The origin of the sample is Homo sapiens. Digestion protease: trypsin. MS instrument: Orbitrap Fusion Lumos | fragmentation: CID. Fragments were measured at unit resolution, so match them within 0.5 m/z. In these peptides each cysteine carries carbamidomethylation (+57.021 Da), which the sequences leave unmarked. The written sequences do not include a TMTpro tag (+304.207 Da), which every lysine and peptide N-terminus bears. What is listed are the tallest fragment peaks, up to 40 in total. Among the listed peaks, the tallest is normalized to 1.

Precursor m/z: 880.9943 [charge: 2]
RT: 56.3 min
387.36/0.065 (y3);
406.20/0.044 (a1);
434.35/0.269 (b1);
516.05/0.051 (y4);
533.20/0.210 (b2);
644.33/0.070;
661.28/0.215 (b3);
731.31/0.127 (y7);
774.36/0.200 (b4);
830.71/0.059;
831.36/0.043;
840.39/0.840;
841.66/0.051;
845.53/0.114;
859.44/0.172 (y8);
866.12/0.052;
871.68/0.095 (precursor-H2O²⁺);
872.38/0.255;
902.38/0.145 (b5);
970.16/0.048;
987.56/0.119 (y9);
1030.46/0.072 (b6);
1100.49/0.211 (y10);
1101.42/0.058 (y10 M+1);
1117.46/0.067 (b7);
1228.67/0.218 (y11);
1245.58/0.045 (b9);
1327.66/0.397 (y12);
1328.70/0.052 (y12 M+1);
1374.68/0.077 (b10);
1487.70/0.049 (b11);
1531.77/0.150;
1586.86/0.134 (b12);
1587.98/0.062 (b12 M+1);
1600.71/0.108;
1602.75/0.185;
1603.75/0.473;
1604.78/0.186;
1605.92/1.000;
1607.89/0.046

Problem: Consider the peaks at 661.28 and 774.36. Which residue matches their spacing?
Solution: Gap: 113.08 | Match: leucine or isoleucine (L/I) | Residue mass: 113.08

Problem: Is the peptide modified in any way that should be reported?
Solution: Modifications to report: none.

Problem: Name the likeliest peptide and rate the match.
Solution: EVQLQQSGAELVR (0.99)

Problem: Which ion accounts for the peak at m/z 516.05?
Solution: Ion: y4. m/z: 516.05. Corresponds to the last 4 residues (ELVR), charge 1+.